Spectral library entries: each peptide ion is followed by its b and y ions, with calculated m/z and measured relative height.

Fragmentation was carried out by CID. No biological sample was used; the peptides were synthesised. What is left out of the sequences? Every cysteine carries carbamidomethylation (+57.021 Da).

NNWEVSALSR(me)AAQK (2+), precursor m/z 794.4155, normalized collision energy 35
moz 945.5476 abundance 100 ion y9
moz 1044.6160 abundance 81 ion y10
moz 680.3726 abundance 55 ion y12(2+)
moz 1173.6586 abundance 50 ion y11
moz 674.3944 abundance 42 ion y6
moz 1313.6597 abundance 40 ion b12
moz 415.1725 abundance 33 ion b3
moz 858.5156 abundance 33 ion y8
moz 544.2150 abundance 31 ion b4
moz 787.4785 abundance 27 ion y7
moz 730.3155 abundance 26 ion b6
moz 587.3624 abundance 22 ion y5
moz 1171.5854 abundance 19 ion b10
moz 1441.7183 abundance 19 ion b13
moz 737.3940 abundance 16 ion y13(2+)
moz 643.2834 abundance 14 ion b5
moz 417.2456 abundance 11 ion y4
moz 1242.6226 abundance 11 ion b11
moz 657.3335 abundance 10 ion b12(2+)
moz 721.3628 abundance 10 ion b13(2+)
moz 914.4366 abundance 10 ion b8
moz 1359.7379 abundance 10 ion y12
moz 473.2774 abundance 9 ion y9(2+)
moz 621.8149 abundance 7 ion b11(2+)
moz 275.1714 abundance 6 ion y2
moz 586.2964 abundance 6 ion b10(2+)
moz 229.0931 abundance 5 ion b2
moz 522.8116 abundance 5 ion y10(2+)
moz 346.2085 abundance 3 ion y3
moz 429.7614 abundance 2 ion y8(2+)
moz 1001.4687 abundance 2 ion b9

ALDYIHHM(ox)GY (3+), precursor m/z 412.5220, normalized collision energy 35
moz 526.2188 abundance 100 ion y8(2+)
moz 582.7607 abundance 7 ion y9(2+)
moz 185.1284 abundance 6 ion b2
moz 182.0812 abundance 4 ion y1
moz 468.7053 abundance 3 ion y7(2+)

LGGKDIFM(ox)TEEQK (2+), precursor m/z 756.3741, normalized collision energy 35
moz 928.4081 abundance 100 ion y7
moz 1156.5190 abundance 69 ion y9
moz 671.3214 abundance 59 ion y11(2+)
moz 471.2562 abundance 50 ion b5
moz 584.3402 abundance 50 ion b6
moz 634.3043 abundance 50 ion y5
moz 731.4086 abundance 44 ion b7
moz 1041.4921 abundance 44 ion y8
moz 642.8107 abundance 41 ion y10(2+)
moz 1237.5769 abundance 38 ion b11
moz 781.3397 abundance 34 ion y6
moz 699.8321 abundance 25 ion y12(2+)
moz 878.4440 abundance 22 ion b8
moz 1108.5343 abundance 22 ion b10
moz 683.3214 abundance 19 ion b12(2+)
moz 533.2566 abundance 16 ion y4
moz 1365.6355 abundance 16 ion b12
moz 275.1714 abundance 12 ion y2
moz 554.7708 abundance 12 ion b10(2+)
moz 356.2292 abundance 9 ion b4
moz 979.4918 abundance 9 ion b9
moz 404.2140 abundance 6 ion y3
moz 521.2497 abundance 6 ion y8(2+)
moz 619.2921 abundance 6 ion b11(2+)
moz 439.7257 abundance 3 ion b8(2+)
moz 464.7077 abundance 3 ion y7(2+)

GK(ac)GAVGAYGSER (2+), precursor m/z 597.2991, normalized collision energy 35
moz 739.3369 abundance 100 ion y7
moz 966.4639 abundance 49 ion y10
moz 838.4053 abundance 47 ion y8
moz 455.2613 abundance 42 ion b5
moz 611.2784 abundance 26 ion y5
moz 448.2150 abundance 19 ion y4
moz 356.1928 abundance 17 ion b4
moz 583.3198 abundance 14 ion b7
moz 228.1343 abundance 13 ion b2
moz 285.1557 abundance 12 ion b3
moz 682.3155 abundance 11 ion y6
moz 909.4424 abundance 11 ion y9
moz 568.7884 abundance 9 ion y11(2+)
moz 512.2827 abundance 7 ion b6
moz 746.3832 abundance 7 ion b8
moz 483.7356 abundance 5 ion y10(2+)
moz 1019.4792 abundance 5 ion b11
moz 391.1936 abundance 4 ion y3
moz 803.4046 abundance 3 ion b9
moz 175.1190 abundance 2 ion y1
moz 304.1616 abundance 2 ion y2
moz 419.7063 abundance 2 ion y8(2+)
moz 510.2433 abundance 2 ion b11(2+)
moz 256.6450 abundance 1 ion b6(2+)
moz 341.6614 abundance 1 ion y6(2+)
moz 373.6952 abundance 1 ion b8(2+)
moz 402.2060 abundance 1 ion b9(2+)
moz 445.7220 abundance 1 ion b10(2+)
moz 890.4366 abundance 1 ion b10

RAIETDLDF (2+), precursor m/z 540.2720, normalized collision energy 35
moz 914.4578 abundance 100 ion b8
moz 799.4308 abundance 64 ion b7
moz 457.7325 abundance 43 ion b8(2+)
moz 281.1132 abundance 34 ion y2
moz 166.0863 abundance 23 ion y1
moz 686.3468 abundance 17 ion b6
moz 470.2722 abundance 13 ion b4
moz 610.2719 abundance 10 ion y5
moz 509.2242 abundance 9 ion y4
moz 571.3198 abundance 8 ion b5
moz 341.2296 abundance 7 ion b3
moz 400.2191 abundance 7 ion b7(2+)
moz 394.1973 abundance 6 ion y3
moz 739.3145 abundance 5 ion y6
moz 852.3986 abundance 3 ion y7
moz 228.1455 abundance 2 ion b2
moz 343.6770 abundance 2 ion b6(2+)

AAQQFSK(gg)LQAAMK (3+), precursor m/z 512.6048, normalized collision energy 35
moz 420.2275 abundance 100 ion y4
moz 697.3665 abundance 75 ion y11(2+)
moz 629.8306 abundance 65 ion b11(2+)
moz 495.7737 abundance 49 ion y8(2+)
moz 569.3079 abundance 47 ion y9(2+)
moz 633.2991 abundance 46 ion b6
moz 548.2861 abundance 38 ion y5
moz 661.3702 abundance 31 ion y6
moz 452.2577 abundance 26 ion y7(2+)
moz 732.8850 abundance 19 ion y12(2+)
moz 695.3508 abundance 17 ion b12(2+)
moz 399.1987 abundance 14 ion b4
moz 438.2221 abundance 14 ion b7(2+)
moz 546.2671 abundance 14 ion b5
moz 271.1401 abundance 10 ion b3
moz 558.7935 abundance 9 ion b9(2+)
moz 278.1533 abundance 8 ion y2
moz 349.1904 abundance 7 ion y3
moz 594.3120 abundance 6 ion b10(2+)
moz 331.1887 abundance 5 ion y6(2+)
moz 875.4370 abundance 4 ion b7
moz 175.0988 abundance 2 ion y3(2+)
moz 210.6174 abundance 2 ion y4(2+)
moz 274.6467 abundance 2 ion y5(2+)
moz 988.5211 abundance 2 ion b8
moz 1137.6085 abundance 1 ion y9

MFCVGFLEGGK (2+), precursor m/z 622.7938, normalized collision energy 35
moz 707.3723 abundance 100 ion y7
moz 966.4713 abundance 78 ion y9
moz 806.4407 abundance 53 ion y8
moz 439.1468 abundance 42 ion b3
moz 483.7393 abundance 31 ion y9(2+)
moz 557.2735 abundance 19 ion y10(2+)
moz 538.2152 abundance 17 ion b4
moz 279.1162 abundance 16 ion b2
moz 650.3508 abundance 16 ion y6
moz 503.2824 abundance 12 ion y5
moz 595.2367 abundance 12 ion b5
moz 390.1983 abundance 9 ion y4
moz 261.1557 abundance 8 ion y3
moz 1113.5398 abundance 8 ion y10
moz 984.4318 abundance 7 ion b8
moz 742.3051 abundance 6 ion b6
moz 855.3892 abundance 6 ion b7
moz 252.1448 abundance 3 ion y5(2+)
moz 403.7240 abundance 2 ion y8(2+)
moz 1098.4747 abundance 2 ion b10
moz 1041.4532 abundance 1 ion b9

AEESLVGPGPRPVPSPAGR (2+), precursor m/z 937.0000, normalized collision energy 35
moz 772.4388 abundance 100 ion y16(2+)
moz 836.9601 abundance 99 ion y17(2+)
moz 780.4363 abundance 27 ion y8
moz 584.3151 abundance 15 ion y6
moz 1289.6848 abundance 15 ion b13
moz 622.8466 abundance 13 ion y13(2+)
moz 1093.5636 abundance 12 ion b11
moz 594.3358 abundance 11 ion y12(2+)
moz 728.9228 abundance 9 ion y15(2+)
moz 901.4814 abundance 9 ion y18(2+)
moz 672.3807 abundance 8 ion y14(2+)
moz 1698.8810 abundance 8 ion b18
moz 1473.7697 abundance 6 ion b15
moz 400.2303 abundance 4 ion y4
moz 1033.5901 abundance 4 ion y10
moz 1244.6858 abundance 4 ion y13
moz 517.2987 abundance 3 ion y10(2+)
moz 1187.6643 abundance 3 ion y12
moz 1456.8383 abundance 3 ion y15
moz 330.1296 abundance 2 ion b3
moz 417.1616 abundance 2 ion b4
moz 468.7723 abundance 2 ion y9(2+)
moz 487.2623 abundance 2 ion y5
moz 530.2457 abundance 2 ion b5
moz 545.8094 abundance 2 ion y11(2+)
moz 783.3883 abundance 2 ion b8
moz 785.9149 abundance 2 ion b16(2+)
moz 840.4098 abundance 2 ion b9
moz 1090.6116 abundance 2 ion y11
moz 1641.8595 abundance 2 ion b17
moz 629.3141 abundance 1 ion b6
moz 693.8724 abundance 1 ion b14(2+)
moz 821.4334 abundance 1 ion b17(2+)